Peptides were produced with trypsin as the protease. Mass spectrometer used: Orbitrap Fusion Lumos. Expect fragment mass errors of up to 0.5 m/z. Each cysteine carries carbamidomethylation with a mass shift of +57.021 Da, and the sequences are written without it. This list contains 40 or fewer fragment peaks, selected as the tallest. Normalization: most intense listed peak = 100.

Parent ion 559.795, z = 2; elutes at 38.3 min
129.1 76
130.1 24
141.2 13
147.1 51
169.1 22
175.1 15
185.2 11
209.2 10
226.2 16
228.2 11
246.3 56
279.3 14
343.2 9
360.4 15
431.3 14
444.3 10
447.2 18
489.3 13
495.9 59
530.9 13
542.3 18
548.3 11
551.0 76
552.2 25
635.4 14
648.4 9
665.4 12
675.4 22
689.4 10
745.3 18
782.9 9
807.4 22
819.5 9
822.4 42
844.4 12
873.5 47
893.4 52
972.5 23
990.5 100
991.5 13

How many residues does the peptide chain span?
Its length is 11 residues.

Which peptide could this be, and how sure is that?
KPAFDAGGEVK
Reliability: high, 99%

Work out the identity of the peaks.
y_10 at 990.5, prec-H2O^2 at 551.0, y_1-H2O at 129.1, y_10^2 at 495.9, y_2 at 246.3, y_9 at 893.4, y_1 at 147.1, b_9 at 873.5, y_8 at 822.4, b_10 at 972.5, y_7 at 675.4, y_9^2 at 447.2, b_5-NH3 or y_6-H2O at 542.3, b_2 at 226.2, b_3-H2O at 279.3, y_10 13C at 991.5, y_5 at 489.3, y_2-H2O at 228.2, b_2-NH3 at 209.2, b_4 at 444.3